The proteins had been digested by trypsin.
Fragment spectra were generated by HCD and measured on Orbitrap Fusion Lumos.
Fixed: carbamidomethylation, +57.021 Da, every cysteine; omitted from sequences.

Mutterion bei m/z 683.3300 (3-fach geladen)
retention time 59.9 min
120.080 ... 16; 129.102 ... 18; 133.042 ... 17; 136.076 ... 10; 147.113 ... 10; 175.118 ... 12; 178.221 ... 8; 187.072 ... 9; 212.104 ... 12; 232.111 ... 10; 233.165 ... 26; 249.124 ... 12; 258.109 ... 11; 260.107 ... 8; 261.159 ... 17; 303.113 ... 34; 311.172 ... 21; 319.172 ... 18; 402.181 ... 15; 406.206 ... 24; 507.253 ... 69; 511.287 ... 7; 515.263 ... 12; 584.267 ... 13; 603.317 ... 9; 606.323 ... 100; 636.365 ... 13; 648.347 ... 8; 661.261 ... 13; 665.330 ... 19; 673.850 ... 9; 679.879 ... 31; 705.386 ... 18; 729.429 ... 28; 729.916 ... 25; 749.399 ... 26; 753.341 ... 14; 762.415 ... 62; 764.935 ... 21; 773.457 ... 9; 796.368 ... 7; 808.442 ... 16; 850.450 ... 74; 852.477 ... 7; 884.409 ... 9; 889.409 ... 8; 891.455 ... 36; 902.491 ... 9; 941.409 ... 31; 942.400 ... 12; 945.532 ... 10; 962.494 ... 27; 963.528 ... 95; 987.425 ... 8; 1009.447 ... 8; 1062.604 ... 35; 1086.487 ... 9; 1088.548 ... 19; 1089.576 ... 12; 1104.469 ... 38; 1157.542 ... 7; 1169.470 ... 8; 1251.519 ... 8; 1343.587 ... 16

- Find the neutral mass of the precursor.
  By the relation M = (m/z − 1.00728) × 3, M is 2046.968 Da.

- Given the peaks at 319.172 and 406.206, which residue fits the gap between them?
  Here the gap is 87.034, a match for serine (S) with its residue mass of 87.032.

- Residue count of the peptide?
  The peptide has 22 residues.

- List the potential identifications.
  GDSGGPLVCGSVAEGVVTSGSR (confident)

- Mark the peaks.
  - 175.118: y1
- 319.172: y3
- 406.206: y4
- 507.253: y5
- 606.323: y6
- 705.386: y7
- 762.415: y8
- 891.455: y9
- 962.494: y10
- 603.317: y13^2
- 584.267: b7
- 987.425: b11
- 1086.487: b12
- 1157.542: b13
- 1343.587: b15
- 665.330: b8-H2O
- 212.104: GGP internal
- 258.109: AEG internal
- 133.042: Imm-C(cam)
Likely co-fragmented peptide: AACVLTTQTLMR (2+, m/z 682.86): b3 303.113, b4 402.181, b5 515.263, y5 648.347, y6 749.399, y7 850.450, y8 963.528, y9 1062.604